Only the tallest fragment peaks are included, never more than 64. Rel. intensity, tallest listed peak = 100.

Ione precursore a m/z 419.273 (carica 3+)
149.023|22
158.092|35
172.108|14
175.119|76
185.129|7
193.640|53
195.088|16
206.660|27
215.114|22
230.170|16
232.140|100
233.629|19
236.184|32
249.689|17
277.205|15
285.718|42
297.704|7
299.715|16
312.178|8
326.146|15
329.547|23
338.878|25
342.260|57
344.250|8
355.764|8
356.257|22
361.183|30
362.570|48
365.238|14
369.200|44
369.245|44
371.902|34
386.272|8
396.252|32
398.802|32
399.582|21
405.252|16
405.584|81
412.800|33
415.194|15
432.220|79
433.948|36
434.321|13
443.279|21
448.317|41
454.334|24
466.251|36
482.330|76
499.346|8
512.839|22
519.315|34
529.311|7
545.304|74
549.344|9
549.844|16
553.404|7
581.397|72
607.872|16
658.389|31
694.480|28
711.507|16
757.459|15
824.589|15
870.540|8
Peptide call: (tmt)-RIVLLAEGR - near certain
Elemental formula: C53[13C]4H103N16[15N]O14
Matched intensity: 49%
Bond coverage: 8 of 8
Measured neutral mass: 1254.797 Da
Residues the ladder does not order: none
Fragment assignments: 158.092 y(1)-NH3; 175.119 y(1); 185.129 int. LA; 193.640 b(1)++; 215.114 y(2)-NH3; 230.170 whole tag; 232.140 y(2); 299.715 b(3)++; 356.257 b(4)++; 361.183 y(3); 386.272 b(1); 412.800 b(5)++; 415.194 y(4)-NH3; 432.220 y(4); 448.317 b(6)++; 482.330 b(2)-NH3; 512.839 b(7)++; 545.304 y(5); 581.397 b(3)-NH3; 658.389 y(6); 694.480 b(4)-NH3; 711.507 b(4); 757.459 y(7); 824.589 b(5); 870.540 y(8)

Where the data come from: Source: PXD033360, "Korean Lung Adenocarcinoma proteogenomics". The analysed material came from Homo sapiens. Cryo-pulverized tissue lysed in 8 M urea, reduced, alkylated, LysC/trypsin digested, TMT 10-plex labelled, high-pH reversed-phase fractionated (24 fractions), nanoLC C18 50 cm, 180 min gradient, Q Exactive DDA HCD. The digestion used trypsin. Peptides were fragmented with HCD and the spectra were recorded on Q Exactive.